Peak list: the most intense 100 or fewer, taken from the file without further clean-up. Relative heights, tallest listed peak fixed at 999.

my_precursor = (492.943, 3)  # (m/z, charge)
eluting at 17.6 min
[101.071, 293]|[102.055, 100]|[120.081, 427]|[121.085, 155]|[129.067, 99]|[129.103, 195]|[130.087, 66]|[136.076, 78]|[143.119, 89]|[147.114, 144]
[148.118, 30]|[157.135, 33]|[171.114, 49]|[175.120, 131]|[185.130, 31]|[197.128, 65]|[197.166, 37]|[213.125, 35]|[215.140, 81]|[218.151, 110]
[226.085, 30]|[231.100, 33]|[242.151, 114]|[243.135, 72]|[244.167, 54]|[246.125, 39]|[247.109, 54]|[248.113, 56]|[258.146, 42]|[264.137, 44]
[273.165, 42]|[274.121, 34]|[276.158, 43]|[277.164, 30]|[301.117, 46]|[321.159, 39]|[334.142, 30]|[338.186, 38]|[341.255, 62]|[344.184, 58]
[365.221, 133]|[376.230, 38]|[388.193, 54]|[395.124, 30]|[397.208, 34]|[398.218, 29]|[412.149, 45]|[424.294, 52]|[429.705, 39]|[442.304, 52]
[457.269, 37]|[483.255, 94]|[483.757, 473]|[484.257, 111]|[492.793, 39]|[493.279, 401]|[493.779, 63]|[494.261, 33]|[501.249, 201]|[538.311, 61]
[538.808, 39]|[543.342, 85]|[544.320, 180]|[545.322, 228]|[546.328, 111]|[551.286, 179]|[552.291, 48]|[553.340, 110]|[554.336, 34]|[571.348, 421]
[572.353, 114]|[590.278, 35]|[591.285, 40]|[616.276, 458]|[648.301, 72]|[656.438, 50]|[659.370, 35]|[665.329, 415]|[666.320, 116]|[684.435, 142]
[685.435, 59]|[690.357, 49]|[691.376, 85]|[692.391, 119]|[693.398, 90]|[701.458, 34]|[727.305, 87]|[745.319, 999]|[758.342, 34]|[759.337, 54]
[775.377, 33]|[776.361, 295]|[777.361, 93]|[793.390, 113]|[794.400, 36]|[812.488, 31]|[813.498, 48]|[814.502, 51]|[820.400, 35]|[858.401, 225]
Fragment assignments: immonium Q 101.07, immonium E 102.06, immonium F 120.08, y1-H2O 129.10, y1-NH3 130.09, y1 147.11, y1 13C 148.12, y2 218.15, internal-NGE 301.12, internal-GEF 334.14, b3 341.26, internal-LTE 344.18, y3 365.22, y7-H2O++ 388.19, b4-H2O 424.29, b4 442.30, internal-LTEI 457.27, y5 551.29, y5 13C 552.29, b5-H2O 553.34, b5 571.35, b5 13C 572.35, y6-NH3 648.30, a6 656.44, y6 665.33, b6 684.44, b6 13C 685.44, y7-H2O 775.38, y7-NH3 776.36, y7-NH3 13C 777.36, y7 793.39, y7 13C 794.40, b7 812.49
Rank 1: KVLTEIQNGEFAK [almost certain]
Modified residues: none | Formula: C66H109N17O21 | Share of listed intensity explained: 38% | Bonds covered: 9 of 12 | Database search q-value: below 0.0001 | Protein match: Ketol-acid reductoisomerase (NADP(+)) (ilvC, A0A8S0XBV1) | Location: 277-289 | Measured neutral mass: 1475.807 Da | Stretches of unproven order: K1-L3, G9-E10
Likely also present: GAIEDYYR/2 at m/z 493.74, with b2 129.07, y1 175.12, b3 242.15, y2 338.19, y3 501.25, y4 616.28, y5 745.32, y6 858.40

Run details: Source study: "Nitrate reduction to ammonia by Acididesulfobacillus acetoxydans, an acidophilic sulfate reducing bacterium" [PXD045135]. This one is from Acididesulfobacillus acetoxydans. Sample details: strain: DSM 29876; material: cells; medium: anoxic basal medium with glycerol and yeast extract; time: mid-exponential phase; treatment: sulfate as electron acceptor (20 mM sulfate). The peptides come from proteins digested with trypsin. MS instrument: Orbitrap Exploris 480 | fragmentation: HCD.